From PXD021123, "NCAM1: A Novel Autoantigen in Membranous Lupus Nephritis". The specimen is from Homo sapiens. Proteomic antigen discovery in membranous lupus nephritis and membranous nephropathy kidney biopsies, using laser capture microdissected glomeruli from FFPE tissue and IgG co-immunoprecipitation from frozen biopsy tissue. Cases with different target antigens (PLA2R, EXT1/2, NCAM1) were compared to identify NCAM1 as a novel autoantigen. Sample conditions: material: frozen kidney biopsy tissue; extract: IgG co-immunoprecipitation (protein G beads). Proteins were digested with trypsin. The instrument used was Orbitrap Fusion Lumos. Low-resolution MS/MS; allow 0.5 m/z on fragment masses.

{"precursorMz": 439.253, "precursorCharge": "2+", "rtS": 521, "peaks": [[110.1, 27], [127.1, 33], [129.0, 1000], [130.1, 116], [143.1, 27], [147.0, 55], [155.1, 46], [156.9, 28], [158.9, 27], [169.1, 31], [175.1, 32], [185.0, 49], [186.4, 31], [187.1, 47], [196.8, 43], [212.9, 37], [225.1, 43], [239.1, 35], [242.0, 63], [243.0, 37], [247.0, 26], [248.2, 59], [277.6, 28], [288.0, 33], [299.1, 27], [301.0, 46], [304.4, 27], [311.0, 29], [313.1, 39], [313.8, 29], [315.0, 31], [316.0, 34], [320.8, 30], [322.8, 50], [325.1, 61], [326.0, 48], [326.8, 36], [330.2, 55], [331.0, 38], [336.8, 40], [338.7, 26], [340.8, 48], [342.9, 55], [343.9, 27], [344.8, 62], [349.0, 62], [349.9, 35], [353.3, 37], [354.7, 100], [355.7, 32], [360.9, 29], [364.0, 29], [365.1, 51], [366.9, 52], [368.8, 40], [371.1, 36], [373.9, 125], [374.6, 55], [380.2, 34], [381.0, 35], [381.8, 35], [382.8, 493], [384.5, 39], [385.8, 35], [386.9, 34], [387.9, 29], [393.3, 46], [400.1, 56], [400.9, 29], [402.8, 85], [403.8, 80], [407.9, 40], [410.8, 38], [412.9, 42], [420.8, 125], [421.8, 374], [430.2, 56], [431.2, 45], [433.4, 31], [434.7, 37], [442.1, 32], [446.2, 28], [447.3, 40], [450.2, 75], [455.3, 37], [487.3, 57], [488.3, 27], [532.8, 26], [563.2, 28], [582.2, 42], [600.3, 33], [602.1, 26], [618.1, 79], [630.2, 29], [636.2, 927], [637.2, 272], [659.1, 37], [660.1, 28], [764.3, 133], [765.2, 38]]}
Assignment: LKGETTTK (confident, 99%)
Monoisotopic mass: 876.4916 Da
Matched intensity: 44%
Bond coverage: 7 of 7
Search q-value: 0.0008
Termini: one end was not made by the enzyme
Fragment matches:
129.0: y1-18
147.0: y1
225.1: b2-17
242.0: b2
299.1: b3
349.0: y3
382.8: y7^2+
450.2: y4
630.2: b6
636.2: y6
637.2: y6 isotope
764.3: y7
765.2: y7 isotope